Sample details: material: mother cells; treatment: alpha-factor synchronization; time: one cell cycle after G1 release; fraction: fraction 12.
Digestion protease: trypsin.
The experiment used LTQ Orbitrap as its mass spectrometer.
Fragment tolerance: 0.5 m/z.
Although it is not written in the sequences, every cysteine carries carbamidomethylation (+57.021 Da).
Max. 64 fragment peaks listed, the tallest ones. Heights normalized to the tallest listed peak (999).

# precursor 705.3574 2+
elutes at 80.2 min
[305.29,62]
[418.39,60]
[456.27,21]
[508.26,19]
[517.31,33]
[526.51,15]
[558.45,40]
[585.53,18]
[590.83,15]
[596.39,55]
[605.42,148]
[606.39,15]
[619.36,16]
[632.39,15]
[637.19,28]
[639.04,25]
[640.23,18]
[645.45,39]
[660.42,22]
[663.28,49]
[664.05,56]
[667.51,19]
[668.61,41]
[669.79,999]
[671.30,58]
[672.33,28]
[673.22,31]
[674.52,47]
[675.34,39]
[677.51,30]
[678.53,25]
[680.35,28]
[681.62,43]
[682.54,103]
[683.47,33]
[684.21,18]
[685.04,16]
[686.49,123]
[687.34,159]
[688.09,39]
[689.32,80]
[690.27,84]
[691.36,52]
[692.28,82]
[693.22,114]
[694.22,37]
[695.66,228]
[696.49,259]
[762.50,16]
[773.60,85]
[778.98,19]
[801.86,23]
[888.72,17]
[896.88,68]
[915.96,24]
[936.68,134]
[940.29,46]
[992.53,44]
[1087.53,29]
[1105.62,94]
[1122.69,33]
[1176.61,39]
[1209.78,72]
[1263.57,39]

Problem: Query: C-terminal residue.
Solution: It is lysine (K).

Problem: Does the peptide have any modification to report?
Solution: Nope.

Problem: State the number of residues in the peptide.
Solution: It contains 12 residues.

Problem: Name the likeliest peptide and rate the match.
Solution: AESWYQQVIASK
Confidence in the match: secure, 99%

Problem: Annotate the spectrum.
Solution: {"y3": 305.29, "y4": 418.39, "y5": 517.31, "y6": 645.45, "y7": 773.60, "y8": 936.68, "y9": 1122.69, "y10": 1209.78, "y10++": 605.42, "y11++": 669.79, "b8": 992.53, "b9": 1105.62, "b10": 1176.61, "b11": 1263.57, "b4-H2O": 456.27, "b5-H2O": 619.36, "precursor-H2O++": 696.49}

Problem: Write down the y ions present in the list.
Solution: y3, y4, y5, y6, y7, y8, y9, y10 and y11.

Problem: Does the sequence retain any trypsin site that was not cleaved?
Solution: No, none.